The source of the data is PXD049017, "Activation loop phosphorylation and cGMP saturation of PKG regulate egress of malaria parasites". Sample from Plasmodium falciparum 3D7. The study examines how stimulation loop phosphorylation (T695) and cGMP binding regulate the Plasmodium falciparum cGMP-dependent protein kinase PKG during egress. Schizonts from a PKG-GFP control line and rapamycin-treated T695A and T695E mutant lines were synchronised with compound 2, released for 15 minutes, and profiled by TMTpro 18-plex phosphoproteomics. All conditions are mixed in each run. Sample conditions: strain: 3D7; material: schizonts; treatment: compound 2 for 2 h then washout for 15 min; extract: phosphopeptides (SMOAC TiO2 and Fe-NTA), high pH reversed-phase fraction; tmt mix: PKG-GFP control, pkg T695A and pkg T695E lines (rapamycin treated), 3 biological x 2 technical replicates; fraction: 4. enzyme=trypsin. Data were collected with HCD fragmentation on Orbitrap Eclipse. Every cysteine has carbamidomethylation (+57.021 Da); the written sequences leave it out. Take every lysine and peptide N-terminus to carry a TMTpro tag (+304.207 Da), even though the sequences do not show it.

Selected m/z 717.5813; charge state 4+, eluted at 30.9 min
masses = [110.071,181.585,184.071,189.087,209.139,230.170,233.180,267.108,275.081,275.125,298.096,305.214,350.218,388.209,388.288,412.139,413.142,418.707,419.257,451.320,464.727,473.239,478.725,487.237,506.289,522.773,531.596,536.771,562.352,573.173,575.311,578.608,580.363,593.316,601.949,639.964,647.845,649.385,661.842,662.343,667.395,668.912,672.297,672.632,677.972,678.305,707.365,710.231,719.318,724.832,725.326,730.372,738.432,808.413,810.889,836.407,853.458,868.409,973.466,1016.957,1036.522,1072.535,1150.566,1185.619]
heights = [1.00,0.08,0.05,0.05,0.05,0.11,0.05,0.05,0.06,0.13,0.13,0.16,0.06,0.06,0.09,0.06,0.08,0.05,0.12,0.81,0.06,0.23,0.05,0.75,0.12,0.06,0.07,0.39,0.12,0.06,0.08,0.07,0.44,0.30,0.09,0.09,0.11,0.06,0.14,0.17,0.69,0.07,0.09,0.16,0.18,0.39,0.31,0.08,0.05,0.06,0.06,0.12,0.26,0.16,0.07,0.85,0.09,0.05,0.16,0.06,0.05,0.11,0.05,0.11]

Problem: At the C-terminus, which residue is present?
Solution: Lysine (K).

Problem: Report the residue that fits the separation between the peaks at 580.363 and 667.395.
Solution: Between the peaks lies a gap of 87.032, matching serine (S), for which the residue mass is 87.032.

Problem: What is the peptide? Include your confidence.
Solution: NSSNEHVLHHCNS[Phospho]NDASEK
How sure: very strong

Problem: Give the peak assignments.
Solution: 451.320 = y_1, 580.363 = y_2, 667.395 = y_3, 738.432 = y_4, 853.458 = y_5, 677.972 = y_14(3+), 419.257 = b_1, 506.289 = b_2, 593.316 = b_3, 707.365 = b_4, 836.407 = b_5, 973.466 = b_6, 487.237 = b_6(2+), 1072.535 = b_7, 536.771 = b_7(2+), 1185.619 = b_8, 661.842 = b_9(2+), 730.372 = b_10(2+), 578.608 = b_12(3+), 562.352 = y_2-H2O, 649.385 = y_3-H2O, 1036.522 = y_7-H3PO4, 1150.566 = y_8-H3PO4, 575.311 = b_3-H2O, 478.725 = b_6-NH3(2+), 808.413 = a_5, 267.108 = internal EH, 275.081 = internal CN, 275.125 = internal HH, 298.096 = internal HC, 350.218 = internal HVL, 388.209 = internal LHH, 412.139 = internal HCN, 110.071 = immonium H, 305.214 = intact tag, 662.343 = b_9(2+) M+1, 678.305 = y_14(3+) M+1

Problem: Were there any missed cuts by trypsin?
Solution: Zero missed sites.

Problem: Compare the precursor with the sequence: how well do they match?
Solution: The m/z calculates to 717.5810, so the error is +0.4 ppm.

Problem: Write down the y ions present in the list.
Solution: y1, y2, y3, y4, y5 and y14.

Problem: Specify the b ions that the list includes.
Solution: b1, b2, b3, b4, b5, b6, b7, b8, b9, b10 and b12.